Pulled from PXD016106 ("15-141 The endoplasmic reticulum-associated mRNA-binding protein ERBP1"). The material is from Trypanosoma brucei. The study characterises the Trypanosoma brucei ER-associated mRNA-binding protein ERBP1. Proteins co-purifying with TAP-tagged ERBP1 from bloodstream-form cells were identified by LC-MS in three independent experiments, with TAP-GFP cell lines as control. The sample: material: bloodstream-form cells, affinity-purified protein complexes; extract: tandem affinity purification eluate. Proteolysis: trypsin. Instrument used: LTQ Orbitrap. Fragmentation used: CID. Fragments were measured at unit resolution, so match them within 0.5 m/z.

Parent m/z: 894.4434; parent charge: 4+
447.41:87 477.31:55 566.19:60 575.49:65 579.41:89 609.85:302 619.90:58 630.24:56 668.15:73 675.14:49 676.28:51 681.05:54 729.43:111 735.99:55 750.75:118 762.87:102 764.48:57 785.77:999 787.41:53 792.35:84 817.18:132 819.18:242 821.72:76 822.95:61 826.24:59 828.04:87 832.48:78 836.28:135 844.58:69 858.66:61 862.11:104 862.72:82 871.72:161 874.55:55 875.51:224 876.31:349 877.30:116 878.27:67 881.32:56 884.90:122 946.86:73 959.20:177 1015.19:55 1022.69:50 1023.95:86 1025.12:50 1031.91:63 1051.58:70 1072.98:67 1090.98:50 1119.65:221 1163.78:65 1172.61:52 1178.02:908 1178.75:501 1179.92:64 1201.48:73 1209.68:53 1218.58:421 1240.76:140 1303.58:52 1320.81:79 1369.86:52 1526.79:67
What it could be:
  YAILSQLC[Carbamidomethyl]GLVPIVEPEVM[Oxidation]IDGTHDIETC[Carbamidomethyl]QR as its M+2 isotope (confidence 60%)
Fragment ions:
b11++	609.85
y20+++	785.77
y23+++	875.51
y16++	959.20
y18++	1072.98
b10	1119.65
y20++	1178.02
b11	1218.58